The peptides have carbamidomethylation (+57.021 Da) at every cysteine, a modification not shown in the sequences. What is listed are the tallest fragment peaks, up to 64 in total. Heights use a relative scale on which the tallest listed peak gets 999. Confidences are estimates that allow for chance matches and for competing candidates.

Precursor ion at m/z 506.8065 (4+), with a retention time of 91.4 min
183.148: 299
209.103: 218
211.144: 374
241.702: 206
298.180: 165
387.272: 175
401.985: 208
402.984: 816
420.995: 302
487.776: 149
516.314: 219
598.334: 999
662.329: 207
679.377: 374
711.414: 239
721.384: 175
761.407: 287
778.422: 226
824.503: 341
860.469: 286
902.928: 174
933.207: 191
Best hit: QGATHIAVVPLLLLTAAHAK
Match confidence: 90%
Other possibilities: none close
PTMs: none | Calculated monoisotopic mass: 2023.1942 Da | Precursor error: +1.3 ppm | Explained intensity: 55% | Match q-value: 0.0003 | Organism: Bacillus subtilis
Interpreted peaks:
598.334: y6
711.414: y7
824.503: y8
778.422: b8
487.776: b10(2+)
662.329: b7-NH3
761.407: b8-NH3
860.469: b9-NH3
183.148: int. PL-CO
209.103: int. AH
211.144: int. PL

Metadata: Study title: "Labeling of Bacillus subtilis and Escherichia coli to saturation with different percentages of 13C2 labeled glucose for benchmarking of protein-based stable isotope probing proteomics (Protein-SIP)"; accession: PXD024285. Organisms in this study: Escherichia coli and Bacillus subtilis subsp. subtilis 6051-HGW. Protein digestion was performed with trypsin. Peptides were fragmented with HCD and the spectra were recorded on Q Exactive Plus.